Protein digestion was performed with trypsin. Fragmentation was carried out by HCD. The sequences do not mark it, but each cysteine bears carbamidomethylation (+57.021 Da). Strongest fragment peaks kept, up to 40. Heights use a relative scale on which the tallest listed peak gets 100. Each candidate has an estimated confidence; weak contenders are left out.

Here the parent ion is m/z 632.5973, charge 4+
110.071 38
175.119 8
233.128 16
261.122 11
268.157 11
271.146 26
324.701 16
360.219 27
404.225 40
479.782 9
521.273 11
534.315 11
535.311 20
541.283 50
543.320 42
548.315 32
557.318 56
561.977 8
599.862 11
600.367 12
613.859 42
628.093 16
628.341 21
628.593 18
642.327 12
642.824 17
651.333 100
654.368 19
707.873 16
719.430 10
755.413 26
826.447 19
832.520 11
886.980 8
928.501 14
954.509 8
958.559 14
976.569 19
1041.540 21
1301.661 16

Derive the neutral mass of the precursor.
2526.360 Da, where the mass equals 4 times (m/z − 1.00728).

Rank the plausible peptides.
RLQHLALGSHLPYSQATLHGTAR, confident

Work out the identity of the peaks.
110.071 = H immonium, 175.119 = y1, 233.128 = PY-28 internal, 261.122 = PY internal, 268.157 = b4^2, 271.146 = y5^2, 324.701 = b5^2, 360.219 = b6^2, 404.225 = y4, 479.782 = b9-18^2, 521.273 = y10^2, 535.311 = b4, 541.283 = y5, 548.315 = b10-18^2, 557.318 = b10^2, 613.859 = b11^2, 628.093 = precursor-18^4, 628.341 = precursor-17^4, 628.593 = precursor-17^4 isotope, 642.327 = y12-18^2, 642.824 = y12-17^2, 651.333 = y12^2, 654.368 = y6, 707.873 = y13^2, 719.430 = b6, 755.413 = y7, 826.447 = y8, 832.520 = b7, 886.980 = b16^2, 928.501 = b17-18^2, 954.509 = y9, 958.559 = b9-18, 976.569 = b9, 1041.540 = y10, 1301.661 = y12

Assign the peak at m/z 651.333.
Peak at m/z 651.333, assigned y12^2: the last 12 residues (PYSQATLHGTAR), charge 2+.

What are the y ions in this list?
y1, y4, y5, y6, y7, y8, y9, y10, y12 and y13.